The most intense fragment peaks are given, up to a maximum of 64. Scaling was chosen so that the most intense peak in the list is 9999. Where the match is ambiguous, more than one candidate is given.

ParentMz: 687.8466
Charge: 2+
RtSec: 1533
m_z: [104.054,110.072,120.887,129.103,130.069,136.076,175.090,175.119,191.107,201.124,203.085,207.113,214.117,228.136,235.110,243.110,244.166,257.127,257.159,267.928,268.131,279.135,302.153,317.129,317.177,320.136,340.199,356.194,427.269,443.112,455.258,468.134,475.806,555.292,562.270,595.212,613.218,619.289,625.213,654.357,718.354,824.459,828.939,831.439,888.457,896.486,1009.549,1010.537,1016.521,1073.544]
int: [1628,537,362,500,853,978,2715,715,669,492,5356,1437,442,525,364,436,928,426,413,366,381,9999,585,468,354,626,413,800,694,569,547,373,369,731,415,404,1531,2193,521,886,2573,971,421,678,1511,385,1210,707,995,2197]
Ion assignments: 244.166 y2, 562.270 y5, 619.289 y6, 718.354 y7, 831.439 y8, 888.457 y9, 1016.521 y11, 1073.544 y12, 203.085 b2, 302.153 b3, 129.103 y1-H2O, 340.199 y3-H2O, 555.292 y6-CH4SO, 654.357 y7-CH4SO, 824.459 y9-CH4SO, 1009.549 y12-CH4SO, 175.090 a2, 214.117 internal-VGG, 228.136 internal-AVG, 243.110 internal-GGAG, 104.054 immonium M
Putative IDs:
- MAVGGAGIVGGM[Oxidation]NPK: secure, 99%
Modified residues: oxidation on M12 | Molecular formula: C57H99N17O18S2 | Theoretical neutral mass: 1373.6795 Da | Mass error: -0.7 ppm | Matched intensity: 51% | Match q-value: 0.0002 | Neutral mass: 1373.679 Da | Residues the ladder does not order: M1-A2, G5-A6, G11-N13, P14-K15

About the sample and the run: The protease used was trypsin. Precursors were fragmented using HCD; instrument: Q Exactive HF.